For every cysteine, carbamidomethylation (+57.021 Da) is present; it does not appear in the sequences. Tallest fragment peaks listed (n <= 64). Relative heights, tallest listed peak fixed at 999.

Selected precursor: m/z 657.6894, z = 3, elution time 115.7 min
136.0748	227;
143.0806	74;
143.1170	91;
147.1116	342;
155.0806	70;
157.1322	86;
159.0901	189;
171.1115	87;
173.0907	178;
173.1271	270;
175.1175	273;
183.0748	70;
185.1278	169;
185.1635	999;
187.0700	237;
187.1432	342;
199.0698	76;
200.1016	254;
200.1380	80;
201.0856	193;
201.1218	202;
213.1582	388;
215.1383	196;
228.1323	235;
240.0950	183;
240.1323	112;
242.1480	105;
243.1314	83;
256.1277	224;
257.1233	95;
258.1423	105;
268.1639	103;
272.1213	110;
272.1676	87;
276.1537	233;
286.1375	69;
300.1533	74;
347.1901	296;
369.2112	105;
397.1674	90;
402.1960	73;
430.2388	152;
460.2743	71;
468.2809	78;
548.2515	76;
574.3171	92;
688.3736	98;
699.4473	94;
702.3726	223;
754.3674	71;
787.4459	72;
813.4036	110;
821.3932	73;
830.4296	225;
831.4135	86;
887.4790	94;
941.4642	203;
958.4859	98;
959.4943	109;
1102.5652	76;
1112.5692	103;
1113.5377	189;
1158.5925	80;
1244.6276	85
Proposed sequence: VISSVQLSAQQQQNLAEK
Assignment confidence: 99%
Precursor error: +1.6 ppm; Explained intensity: 37%; Bonds covered: 9 of 17; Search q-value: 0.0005; Protein's organism: Phaeocystis antarctica; Precursor neutral mass: 1970.046 Da
Assignments:
y1 147.1116
a2 185.1635
b2 213.1582
y2-H2O 258.1423
y2 276.1537
y3 347.1901
b4-H2O 369.2112
internal SSVQ 402.1960
y4 460.2743
b5-H2O 468.2809
y5 574.3171
y6 702.3726
y7-NH3 813.4036
y7 830.4296
y8-NH3 941.4642
y8 958.4859
y8 13C 959.4943

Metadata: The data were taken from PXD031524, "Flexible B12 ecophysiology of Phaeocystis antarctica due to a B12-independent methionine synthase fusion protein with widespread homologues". The biological material was derived from Phaeocystis antarctica. enzyme=trypsin. Note that the instrument was Q Exactive.